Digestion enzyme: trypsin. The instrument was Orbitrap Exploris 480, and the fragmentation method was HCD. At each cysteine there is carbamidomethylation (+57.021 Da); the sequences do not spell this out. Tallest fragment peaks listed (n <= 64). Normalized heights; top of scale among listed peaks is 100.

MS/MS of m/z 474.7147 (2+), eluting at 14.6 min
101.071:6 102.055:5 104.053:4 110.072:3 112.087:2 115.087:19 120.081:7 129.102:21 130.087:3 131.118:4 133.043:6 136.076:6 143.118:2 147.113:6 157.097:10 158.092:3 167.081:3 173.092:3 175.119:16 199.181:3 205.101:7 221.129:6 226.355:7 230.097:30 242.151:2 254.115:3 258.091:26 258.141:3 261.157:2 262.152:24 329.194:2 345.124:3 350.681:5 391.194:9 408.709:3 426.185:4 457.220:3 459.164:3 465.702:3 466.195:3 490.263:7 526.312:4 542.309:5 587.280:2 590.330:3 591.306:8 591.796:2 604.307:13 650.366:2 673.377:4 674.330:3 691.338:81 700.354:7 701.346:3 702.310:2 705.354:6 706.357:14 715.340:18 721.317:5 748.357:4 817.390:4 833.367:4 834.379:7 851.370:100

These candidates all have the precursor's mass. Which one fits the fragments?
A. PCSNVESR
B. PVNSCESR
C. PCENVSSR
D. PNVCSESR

A, namely PCSNVESR. Tally of matched b and y ions: 11 for A, 5 for B, 6 for C and 5 for D.

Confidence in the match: 0.99
Fragment matches:
102.055	immonium E
112.087	immonium R-NH3
133.043	immonium C(cam)
158.092	y1-NH3
175.119	y1
230.097	a2
258.091	b2
262.152	y2
345.124	b3
391.194	y3
426.185	y7++
459.164	b4
490.263	y4
587.280	y5-NH3
604.307	y5
691.338	y6
833.367	y7-H2O
851.370	y7